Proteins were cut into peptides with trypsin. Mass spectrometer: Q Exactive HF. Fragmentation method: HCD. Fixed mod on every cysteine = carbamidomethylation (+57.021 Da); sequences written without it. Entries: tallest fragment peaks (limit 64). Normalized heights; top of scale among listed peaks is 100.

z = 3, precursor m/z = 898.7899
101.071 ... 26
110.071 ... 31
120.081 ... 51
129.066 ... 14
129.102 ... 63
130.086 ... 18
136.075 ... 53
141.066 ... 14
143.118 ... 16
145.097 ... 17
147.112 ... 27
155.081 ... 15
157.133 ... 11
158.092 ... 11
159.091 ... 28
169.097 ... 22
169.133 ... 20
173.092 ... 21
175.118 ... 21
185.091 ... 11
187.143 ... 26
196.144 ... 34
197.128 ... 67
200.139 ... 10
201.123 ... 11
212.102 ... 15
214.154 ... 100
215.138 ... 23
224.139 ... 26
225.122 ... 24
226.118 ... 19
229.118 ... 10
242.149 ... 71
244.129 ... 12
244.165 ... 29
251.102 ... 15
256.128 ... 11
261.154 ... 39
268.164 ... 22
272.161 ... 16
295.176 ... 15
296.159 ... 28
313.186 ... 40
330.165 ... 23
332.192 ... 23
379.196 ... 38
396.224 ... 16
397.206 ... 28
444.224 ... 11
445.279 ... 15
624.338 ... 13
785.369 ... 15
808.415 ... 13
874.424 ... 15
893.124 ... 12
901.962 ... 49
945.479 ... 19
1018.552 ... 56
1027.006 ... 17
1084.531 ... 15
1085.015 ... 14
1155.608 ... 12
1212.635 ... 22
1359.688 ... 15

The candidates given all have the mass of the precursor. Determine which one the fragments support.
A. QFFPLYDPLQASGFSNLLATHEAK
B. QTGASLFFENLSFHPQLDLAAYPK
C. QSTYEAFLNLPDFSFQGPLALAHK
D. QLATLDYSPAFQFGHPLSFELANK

D

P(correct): 0.99
What each peak is: 101.071 [a1], 110.071 [H immonium], 120.081 [F immonium], 129.102 [y1-H2O], 130.086 [y1-NH3], 136.075 [Y immonium], 145.097 [AT-CO internal], 147.112 [y1], 155.081 [AT-H2O internal], 169.097 [PA internal], 173.092 [AT internal], 185.091 [SP internal], 187.143 [TL-CO internal], 197.128 [TL-H2O internal], 201.123 [LS internal], 214.154 [a2], 215.138 [TL internal], 224.139 [b2-H2O], 225.122 [b2-NH3], 229.118 [LD internal], 242.149 [b2], 244.129 [y2-NH3], 251.102 [YS internal], 256.128 [SPA internal], 261.154 [y2], 295.176 [b3-H2O], 296.159 [b3-NH3], 313.186 [b3], 330.165 [TLD internal], 332.192 [y3], 396.224 [b4-H2O], 397.206 [b4-NH3], 444.224 [PAFQ internal], 445.279 [y4], 624.338 [b6-H2O], 808.415 [y7], 874.424 [b8-H2O], 901.962 [y16++], 945.479 [y17++], 1018.552 [y9], 1027.006 [y18++], 1084.531 [y19++], 1155.608 [y10], 1212.635 [y11], 1359.688 [y12]